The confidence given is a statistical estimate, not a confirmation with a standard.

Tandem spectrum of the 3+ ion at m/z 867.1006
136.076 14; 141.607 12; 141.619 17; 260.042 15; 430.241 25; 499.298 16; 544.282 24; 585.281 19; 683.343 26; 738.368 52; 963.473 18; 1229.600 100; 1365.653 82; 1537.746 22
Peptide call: KVWYEWAVTAPVC[+57.0215]SAIH[+57.0215]NPTGR - toss-up
Fragment assignments:
mz,ion
1365.653,y12
738.368,y6
683.343,y12^2
430.241,y4
544.282,y5
1537.746,y14
585.281,y10^2
963.473,b7
136.076,Imm-Y

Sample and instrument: The sample under study is from Homo sapiens. The sample: strain: HepG2; material: cell lysate; extract: anti-Flag pull-down; time: 24 h after adenovirus. Digestion enzyme: trypsin. MS2 spectra: HCD, acquired on Orbitrap Fusion.